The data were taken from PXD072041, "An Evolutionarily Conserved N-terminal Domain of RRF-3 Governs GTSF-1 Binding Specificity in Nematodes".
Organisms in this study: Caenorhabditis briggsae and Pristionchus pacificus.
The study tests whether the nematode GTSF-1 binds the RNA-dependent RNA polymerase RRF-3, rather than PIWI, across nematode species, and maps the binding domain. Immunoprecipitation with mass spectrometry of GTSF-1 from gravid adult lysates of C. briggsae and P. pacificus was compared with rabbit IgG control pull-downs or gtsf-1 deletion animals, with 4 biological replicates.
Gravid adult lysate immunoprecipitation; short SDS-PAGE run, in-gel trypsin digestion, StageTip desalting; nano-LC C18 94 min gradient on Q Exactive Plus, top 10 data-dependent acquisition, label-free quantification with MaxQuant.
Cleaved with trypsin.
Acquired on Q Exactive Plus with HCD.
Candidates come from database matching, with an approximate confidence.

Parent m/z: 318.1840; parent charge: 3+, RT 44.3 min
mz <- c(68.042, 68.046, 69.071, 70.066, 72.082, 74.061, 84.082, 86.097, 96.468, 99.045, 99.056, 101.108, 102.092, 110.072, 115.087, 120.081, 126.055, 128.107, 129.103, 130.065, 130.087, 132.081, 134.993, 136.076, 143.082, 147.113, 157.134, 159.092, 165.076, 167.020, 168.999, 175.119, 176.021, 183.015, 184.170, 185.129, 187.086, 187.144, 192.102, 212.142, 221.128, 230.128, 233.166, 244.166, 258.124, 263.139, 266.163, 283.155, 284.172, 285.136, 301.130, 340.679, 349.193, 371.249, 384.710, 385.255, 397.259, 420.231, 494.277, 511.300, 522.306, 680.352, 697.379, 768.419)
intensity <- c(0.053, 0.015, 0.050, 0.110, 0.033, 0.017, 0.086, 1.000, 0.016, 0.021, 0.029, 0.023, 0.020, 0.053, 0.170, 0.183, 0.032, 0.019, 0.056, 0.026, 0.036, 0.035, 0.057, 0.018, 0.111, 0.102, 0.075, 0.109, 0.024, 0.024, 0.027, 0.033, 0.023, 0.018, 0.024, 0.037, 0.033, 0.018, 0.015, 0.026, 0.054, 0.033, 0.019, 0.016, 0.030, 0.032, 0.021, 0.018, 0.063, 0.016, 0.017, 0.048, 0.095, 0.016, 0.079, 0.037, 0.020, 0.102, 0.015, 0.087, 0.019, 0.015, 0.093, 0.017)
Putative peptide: LAAKM(+15.99)M(+15.99)KK (prob. 75%)
Precursor neutral mass: 951.530 Da
Assigned peaks:
ion	m/z
y1(2+)	74.061
imm K-17	84.082
imm L/I	86.097
imm K	101.108
int(AA-28)	115.087
y1-18	129.103
y1-17	130.087
int(AA)	143.082
y1	147.113
a2	157.134
b2	185.129
y5-17(2+)	340.679
y5(2+)	349.193
y6(2+)	384.710
y7(2+)	420.231
y5-17	680.352
y5	697.379
y6	768.419